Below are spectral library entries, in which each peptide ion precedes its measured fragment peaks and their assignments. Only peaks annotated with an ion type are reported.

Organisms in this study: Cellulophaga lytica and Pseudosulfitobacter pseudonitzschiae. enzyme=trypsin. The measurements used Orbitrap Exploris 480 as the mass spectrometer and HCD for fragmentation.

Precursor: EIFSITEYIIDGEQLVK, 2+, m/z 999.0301
(120.0808,44) = immonium F
(147.1127,15) = y1
(215.1391,57) = a2
(217.0974,15) = FS-H2O internal
(235.1079,11) = FS internal
(243.1340,58) = b2
(246.1815,11) = y2
(359.2652,9) = y3
(372.1915,14) = b3-H2O
(390.2023,19) = b3
(394.1603,10) = TEY internal
(459.2237,78) = b4-H2O
(477.2343,31) = b4
(487.3253,20) = y4
(572.3074,25) = b5-H2O
(673.3860,64) = y6
(788.4150,57) = y7
(802.3982,10) = b7-H2O
(901.5002,77) = y8
(1014.5845,59) = y9
(1177.6493,66) = y10
(1306.6884,37) = y11
(1407.7405,100) = y12
(1520.8231,13) = y13
(1607.8597,15) = y14
Assignment confidence: 0.99

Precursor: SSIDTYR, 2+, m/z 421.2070
(136.0753,10) = immonium Y
(147.0762,28) = a2
(175.0714,17) = b2
(175.1196,37) = y1
(439.2307,38) = y3
(536.2473,6) = y4-H2O
(554.2570,100) = y4
(667.3416,56) = y5
(754.3723,12) = y6
Assignment confidence: 0.99